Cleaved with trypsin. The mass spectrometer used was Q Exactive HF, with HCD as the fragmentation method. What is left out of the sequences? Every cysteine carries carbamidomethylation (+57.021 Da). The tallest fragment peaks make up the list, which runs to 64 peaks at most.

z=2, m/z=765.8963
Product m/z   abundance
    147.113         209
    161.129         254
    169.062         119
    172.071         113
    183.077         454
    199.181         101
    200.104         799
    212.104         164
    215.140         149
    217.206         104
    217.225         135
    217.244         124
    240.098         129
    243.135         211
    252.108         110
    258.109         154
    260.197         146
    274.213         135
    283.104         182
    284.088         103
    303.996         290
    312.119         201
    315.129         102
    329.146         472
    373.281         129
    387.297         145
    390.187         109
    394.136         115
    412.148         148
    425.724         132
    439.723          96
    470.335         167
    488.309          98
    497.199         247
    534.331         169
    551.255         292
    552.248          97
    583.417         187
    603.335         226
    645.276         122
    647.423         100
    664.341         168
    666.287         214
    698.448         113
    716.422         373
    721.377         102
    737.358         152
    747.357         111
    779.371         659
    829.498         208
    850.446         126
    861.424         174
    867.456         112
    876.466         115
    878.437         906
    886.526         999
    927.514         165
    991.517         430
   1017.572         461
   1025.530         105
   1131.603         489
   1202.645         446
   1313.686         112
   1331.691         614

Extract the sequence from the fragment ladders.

Precursor m/z = 765.8963, charge = 2+, neutral mass = 1529.778 Da.

y ions read from the C-terminal end; the starting point is water plus a proton (19.018):
y1 147.113: +128.095 = K
y2 260.197: +113.084 = L/I
y3 373.281: +113.084 = L/I
y4 488.309: +115.028 = D
y5 603.335: +115.026 = D
y6 716.422: +113.087 = L/I
y7 829.498: +113.076 = L/I
y8 886.526: +57.028 = G
y9 1017.572: +131.046 = M
y10 1131.603: +114.031 = N
y11 1202.645: +71.042 = A
y12 1331.691: +129.046 = E
Delta (MH+ - last y): 199.09 = a gap, perhaps A + Q

Here is the b series, read from the N-terminus and starting from a proton (1.007):
b2 200.104: +199.097 = a gap, perhaps A + Q
b3 329.146: +129.042 = E
b ion 645.276: +316.130 = a gap, perhaps C(+57.02) + R

These singly charged ions give only part of the sequence: (199.097 Da)EANMGLLDDLLK. Read L as L or I.

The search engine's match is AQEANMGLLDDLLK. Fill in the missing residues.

199.097: AQ, 199.096 by calculation
The peptide's calculated mass is 1529.776 Da.

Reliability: confident
Annotated peaks:
- 147.11: y1
- 183.08: b2-NH3
- 200.10: b2
- 240.10: int. QE-H2O
- 258.11: int. QE
- 260.20: y2
- 312.12: b3-NH3
- 315.13: int. EAN
- 329.15: b3
- 373.28: y3
- 488.31: y4
- 497.20: b5-NH3
- 603.34: y5
- 645.28: b6
- 716.42: y6
- 721.38: y13-H2O++
- 829.50: y7
- 886.53: y8
- 1017.57: y9
- 1131.60: y10
- 1202.65: y11
- 1313.69: y12-H2O
- 1331.69: y12